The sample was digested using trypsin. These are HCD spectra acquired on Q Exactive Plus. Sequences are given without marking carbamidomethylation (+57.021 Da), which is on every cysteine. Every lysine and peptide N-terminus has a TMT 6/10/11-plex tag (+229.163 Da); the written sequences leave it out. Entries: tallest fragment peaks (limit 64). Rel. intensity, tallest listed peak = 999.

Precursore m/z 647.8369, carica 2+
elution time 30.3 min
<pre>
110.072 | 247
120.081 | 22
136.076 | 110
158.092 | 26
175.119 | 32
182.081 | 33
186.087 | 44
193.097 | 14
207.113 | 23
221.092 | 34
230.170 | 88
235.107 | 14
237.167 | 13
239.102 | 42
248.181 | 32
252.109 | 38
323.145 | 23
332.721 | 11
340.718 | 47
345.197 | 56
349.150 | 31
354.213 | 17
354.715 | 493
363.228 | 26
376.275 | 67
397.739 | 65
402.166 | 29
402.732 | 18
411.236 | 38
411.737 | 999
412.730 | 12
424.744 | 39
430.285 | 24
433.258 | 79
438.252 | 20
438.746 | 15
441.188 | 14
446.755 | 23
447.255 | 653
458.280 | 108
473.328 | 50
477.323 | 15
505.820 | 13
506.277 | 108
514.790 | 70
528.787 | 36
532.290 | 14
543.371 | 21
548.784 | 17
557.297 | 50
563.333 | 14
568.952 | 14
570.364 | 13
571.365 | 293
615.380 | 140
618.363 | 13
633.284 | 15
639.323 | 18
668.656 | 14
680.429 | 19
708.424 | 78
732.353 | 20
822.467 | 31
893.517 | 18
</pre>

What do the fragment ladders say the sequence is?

For precursor m/z 647.8369 and charge 2+: neutral mass 1293.659 Da.

The y-ion series, read from the C-terminus, with a start of 19.018 (water plus a proton):
y1 182.081: +163.063 = Y
y2 239.102: +57.021 = G
y3 402.166: +163.064 = Y
From the last y ion to the whole peptide (MH+): 892.50 = a gap, left open

Series: b; read from: N-terminus; start: a proton (1.007):
b1 345.197: +344.190 = D with the terminal +229.16
b2 458.280: +113.083 = L/I
b3 571.365: +113.085 = L/I
b4 708.424: +137.059 = H
b5 822.467: +114.043 = N

Between the cleavages of b 822.467 and y 402.166, by the precursor mass: 71.04 = A

The match is DIIHNAYGY (calculated mass 1293.656 Da). The mass differences alone cannot distinguish L from I.

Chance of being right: 0.99
Peak labels:
182.081 → y1
239.102 → y2
402.166 → y3
345.197 → b1
458.280 → b2
571.365 → b3
708.424 → b4
354.715 → b4 2+
822.467 → b5
411.737 → b5 2+
447.255 → b6 2+
528.787 → b7 2+
557.297 → b8 2+
221.092 → y2-H2O
402.732 → b5-H2O 2+
438.252 → b6-H2O 2+
438.746 → b6-NH3 2+
548.784 → b8-NH3 2+
430.285 → a2
543.371 → a3
680.429 → a4
639.323 → prec-NH3 2+
158.092 → internal NA-CO
186.087 → internal NA
207.113 → internal AY-CO
235.107 → internal AY
252.109 → internal HN
323.145 → internal HNA
349.150 → internal NAY
110.072 → imm. H
136.076 → imm. Y
230.170 → whole tag